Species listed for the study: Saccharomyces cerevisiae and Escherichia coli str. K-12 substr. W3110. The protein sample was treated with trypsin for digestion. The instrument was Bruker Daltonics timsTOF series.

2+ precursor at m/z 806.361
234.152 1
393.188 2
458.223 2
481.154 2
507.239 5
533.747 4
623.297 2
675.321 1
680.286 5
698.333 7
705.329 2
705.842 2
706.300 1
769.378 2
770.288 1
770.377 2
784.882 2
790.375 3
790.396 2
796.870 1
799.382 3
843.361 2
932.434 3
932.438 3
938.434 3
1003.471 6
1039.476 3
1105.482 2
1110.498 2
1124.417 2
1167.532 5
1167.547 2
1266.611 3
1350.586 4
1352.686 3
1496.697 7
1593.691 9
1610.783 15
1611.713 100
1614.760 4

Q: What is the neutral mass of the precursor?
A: 1610.707 Da = 2 × (m/z − 1.00728).

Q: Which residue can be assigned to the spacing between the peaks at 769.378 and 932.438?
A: The difference is 163.060, which corresponds to tyrosine (Y), residue mass 163.063.

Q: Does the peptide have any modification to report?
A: The answer is no.

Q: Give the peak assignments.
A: 507.24 -> y5, 769.38 -> y7 +YV, 932.44 -> y8 +Y, 1003.47 -> y9 +A, 705.33 -> y12 2+ +YDK, 1496.70 -> y13 +S, 481.15 -> b4, 680.29 -> b6 +KA, 843.36 -> b7 +Y, 1105.48 -> b9 +YV, 1611.71 -> precursor

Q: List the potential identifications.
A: DSYDKAYYVGTDSK
Est. probability: 99%